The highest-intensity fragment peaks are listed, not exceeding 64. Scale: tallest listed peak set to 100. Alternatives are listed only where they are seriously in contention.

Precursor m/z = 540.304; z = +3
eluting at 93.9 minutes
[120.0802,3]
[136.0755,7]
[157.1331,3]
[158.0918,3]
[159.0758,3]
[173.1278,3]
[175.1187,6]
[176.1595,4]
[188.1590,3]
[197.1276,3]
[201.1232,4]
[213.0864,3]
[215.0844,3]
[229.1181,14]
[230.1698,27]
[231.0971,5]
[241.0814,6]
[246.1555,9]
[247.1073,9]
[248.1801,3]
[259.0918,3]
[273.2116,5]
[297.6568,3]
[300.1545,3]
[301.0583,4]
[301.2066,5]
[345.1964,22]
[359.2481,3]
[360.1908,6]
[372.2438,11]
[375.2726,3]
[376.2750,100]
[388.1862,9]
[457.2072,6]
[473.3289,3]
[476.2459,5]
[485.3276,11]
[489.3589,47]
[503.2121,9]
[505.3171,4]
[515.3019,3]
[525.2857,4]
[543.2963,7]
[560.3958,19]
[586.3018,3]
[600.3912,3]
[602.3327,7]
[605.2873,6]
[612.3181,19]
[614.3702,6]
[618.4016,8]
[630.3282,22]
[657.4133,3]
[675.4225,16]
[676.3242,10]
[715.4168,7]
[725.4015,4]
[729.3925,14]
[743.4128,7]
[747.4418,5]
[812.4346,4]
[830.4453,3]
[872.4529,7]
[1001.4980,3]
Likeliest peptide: [+229.1629]-DPTSLEEEIK[+229.1629] (99%)
Modifications: a TMT 6/10/11-plex tag on the N-terminus and a TMT 6/10/11-plex tag on K10
Bonds covered: 8 of 9
Species: Homo sapiens
Stretches of unproven order: P2-T3
Matched peaks:
[120.0802,3] [?]
[136.0755,7] [?]
[157.1331,3] [?]
[158.0918,3] [?]
[159.0758,3] [?]
[173.1278,3] [internal SL-CO]
[175.1187,6] [?]
[176.1595,4] [?]
[188.1590,3] [?]
[197.1276,3] [?]
[201.1232,4] [internal SL]
[213.0864,3] [?]
[215.0844,3] [?]
[229.1181,14] [?]
[230.1698,27] [cleaved tag]
[231.0971,5] [internal EE-CO]
[241.0814,6] [internal EE-H2O]
[246.1555,9] [?]
[247.1073,9] [?]
[248.1801,3] [?]
[259.0918,3] [internal EE]
[273.2116,5] [?]
[297.6568,3] [?]
[300.1545,3] [?]
[301.0583,4] [?]
[301.2066,5] [?]
[345.1964,22] [b1]
[359.2481,3] [y1-NH3]
[360.1908,6] [?]
[372.2438,11] [?]
[375.2726,3] [?]
[376.2750,100] [y1]
[388.1862,9] [?]
[457.2072,6] [?]
[473.3289,3] [?]
[476.2459,5] [?]
[485.3276,11] [?]
[489.3589,47] [y2]
[503.2121,9] [?]
[505.3171,4] [?]
[515.3019,3] [a3]
[525.2857,4] [b3-H2O]
[543.2963,7] [b3]
[560.3958,19] [?]
[586.3018,3] [?]
[600.3912,3] [y3-H2O]
[602.3327,7] [a4]
[605.2873,6] [?]
[612.3181,19] [b4-H2O]
[614.3702,6] [?]
[618.4016,8] [y3]
[630.3282,22] [b4]
[657.4133,3] [?]
[675.4225,16] [?]
[676.3242,10] [?]
[715.4168,7] [a5]
[725.4015,4] [b5-H2O]
[729.3925,14] [?]
[743.4128,7] [b5]
[747.4418,5] [y4]
[812.4346,4] [?]
[830.4453,3] [?]
[872.4529,7] [b6]
[1001.4980,3] [b7]

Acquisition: The sample under study is from Homo sapiens. Conditions of this sample: strain: KKU-213; material: biliary tract cancer cells; extract: whole proteome. Digestion of the proteins employed trypsin. The spectra were recorded on Q Exactive.